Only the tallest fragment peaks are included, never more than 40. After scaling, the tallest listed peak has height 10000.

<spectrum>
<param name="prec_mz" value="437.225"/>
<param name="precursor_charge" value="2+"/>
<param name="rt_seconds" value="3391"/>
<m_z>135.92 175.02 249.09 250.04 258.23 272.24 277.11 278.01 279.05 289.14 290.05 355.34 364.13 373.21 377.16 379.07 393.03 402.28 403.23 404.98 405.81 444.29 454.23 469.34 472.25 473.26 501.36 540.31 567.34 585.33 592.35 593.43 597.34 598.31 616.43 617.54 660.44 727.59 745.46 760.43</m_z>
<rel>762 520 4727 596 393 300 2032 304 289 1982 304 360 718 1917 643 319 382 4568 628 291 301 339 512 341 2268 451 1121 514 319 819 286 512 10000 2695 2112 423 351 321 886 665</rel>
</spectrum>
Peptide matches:
1) GAEDVLNR | medium, 65%
2) EQDVLNR | very low, 35%
Different peptides fit this precursor.
Neutral mass: 872.435 Da
Peak annotations under the best match:
| m/z | ion |
|---|---|
| 175.02 | y1 |
| 258.23 | b3 |
| 272.24 | y2-NH3 |
| 289.14 | y2 |
| 373.21 | b4 |
| 402.28 | y3 |
| 403.23 | y3 M+1 |
| 444.29 | a5 |
| 454.23 | b5-H2O |
| 472.25 | b5 |
| 473.26 | b5 M+1 |
| 501.36 | y4 |
| 567.34 | b6-H2O |
| 585.33 | b6 |
| 616.43 | y5 |
| 617.54 | y5 M+1 |
| 745.46 | y6 |

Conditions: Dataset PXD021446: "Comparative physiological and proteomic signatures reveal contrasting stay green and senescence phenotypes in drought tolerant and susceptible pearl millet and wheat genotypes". Species listed for the study: Triticum aestivum and [Pennisetum] glaucum subsp. monodii. Sample conditions: extract: total protein, SDS-PAGE pre-fractionated, in-gel tryptic digest. Proteolysis: trypsin. Mass spectrometer: LTQ Orbitrap Elite. Fragmentation method: CID. MS2 resolution: low (0.5 m/z tolerance).